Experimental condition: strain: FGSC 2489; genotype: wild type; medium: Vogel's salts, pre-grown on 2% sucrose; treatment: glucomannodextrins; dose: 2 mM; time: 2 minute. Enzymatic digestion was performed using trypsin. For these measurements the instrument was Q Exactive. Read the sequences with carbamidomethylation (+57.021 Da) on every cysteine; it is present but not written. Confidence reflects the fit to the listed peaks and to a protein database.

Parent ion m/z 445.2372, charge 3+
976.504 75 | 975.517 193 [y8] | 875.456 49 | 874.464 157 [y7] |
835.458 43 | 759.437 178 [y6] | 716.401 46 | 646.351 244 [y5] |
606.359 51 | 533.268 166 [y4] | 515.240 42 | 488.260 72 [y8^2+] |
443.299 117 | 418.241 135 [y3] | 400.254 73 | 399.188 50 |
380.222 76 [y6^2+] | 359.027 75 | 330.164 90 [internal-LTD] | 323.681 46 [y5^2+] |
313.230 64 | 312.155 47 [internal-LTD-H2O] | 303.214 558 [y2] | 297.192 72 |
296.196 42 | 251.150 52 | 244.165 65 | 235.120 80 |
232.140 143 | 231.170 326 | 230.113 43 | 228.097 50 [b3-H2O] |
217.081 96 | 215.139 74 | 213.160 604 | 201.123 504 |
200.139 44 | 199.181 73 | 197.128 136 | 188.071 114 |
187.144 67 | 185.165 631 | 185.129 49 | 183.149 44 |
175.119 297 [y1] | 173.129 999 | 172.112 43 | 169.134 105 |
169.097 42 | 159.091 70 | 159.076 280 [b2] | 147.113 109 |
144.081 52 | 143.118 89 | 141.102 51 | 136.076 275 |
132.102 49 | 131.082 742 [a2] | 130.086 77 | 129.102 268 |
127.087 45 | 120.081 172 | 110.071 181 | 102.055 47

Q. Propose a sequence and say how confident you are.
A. SASLTDLLDDKR
Reliability: confident, 99%

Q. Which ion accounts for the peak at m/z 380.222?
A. What appears at m/z 380.222 is y6^2+, namely the last 6 residues (LLDDKR), charge 2+.

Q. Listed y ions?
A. y1, y2, y3, y4, y5, y6, y7 and y8.

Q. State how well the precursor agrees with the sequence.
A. Referenced to the computed m/z of 445.2368, the error is +0.9 ppm.

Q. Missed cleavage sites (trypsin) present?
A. Missed cleavage count: 1; located after K11.